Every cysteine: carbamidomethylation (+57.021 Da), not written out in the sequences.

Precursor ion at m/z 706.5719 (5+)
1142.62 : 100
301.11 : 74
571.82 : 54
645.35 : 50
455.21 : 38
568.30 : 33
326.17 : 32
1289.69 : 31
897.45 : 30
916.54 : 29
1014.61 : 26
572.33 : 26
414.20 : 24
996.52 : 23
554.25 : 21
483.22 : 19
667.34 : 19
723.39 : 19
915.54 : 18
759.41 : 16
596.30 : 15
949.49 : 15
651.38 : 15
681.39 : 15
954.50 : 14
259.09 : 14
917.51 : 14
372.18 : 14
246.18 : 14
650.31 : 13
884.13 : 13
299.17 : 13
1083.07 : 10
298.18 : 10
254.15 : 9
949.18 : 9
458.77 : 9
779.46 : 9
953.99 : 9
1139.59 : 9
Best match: DANLASIPVEELIEKADGFAGVFPEHKYEIVK
How sure: 0.90
Mods: none
Error: +1.2 ppm
Matched intensity: 71%
Backbone bonds with an ion: 10 of 31
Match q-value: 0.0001
Measured neutral mass: 3527.823 Da
Residues whose order the peaks leave open: D1-N3, A5-K15, A16-A20, G21-V22, P24-E25, Y28-I30, V31-K32
Annotation:
* 246.18 = y2
* 259.09 = int. EE
* 298.18 = int. SIP
* 299.17 = int. ANL
* 301.11 = b3
* 326.17 = int. PVE
* 372.18 = int. EEL
* 414.20 = b4
* 455.21 = int. PVEE
* 458.77 = y7++
* 554.25 = b6-H2O
* 568.30 = int. PVEEL
* 571.82 = y9++
* 645.35 = y10++
* 651.38 = y5
* 667.34 = b7-H2O
* 681.39 = int. PVEELI
* 723.39 = y12++
* 779.46 = y6
* 916.54 = y7
* 953.99 = y17++
* 954.50 = y17++ 13C
* 1142.62 = y9
* 1289.69 = y10

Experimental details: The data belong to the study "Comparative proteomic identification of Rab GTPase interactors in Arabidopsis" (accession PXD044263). Organism(s): Arabidopsis thaliana. Conditions of this sample: strain: Col-0; material: roots; treatment: naphthyl acetic acid; dose: 5 µM; time: 3 days after treatment (17 days growth); medium: 0.3x Murashige and Skoog, 1% sucrose, liquid; extract: anti-GFP co-immunoprecipitation of crosslinked microsomes. Protein cleavage by trypsin. These spectra were measured on Q Exactive.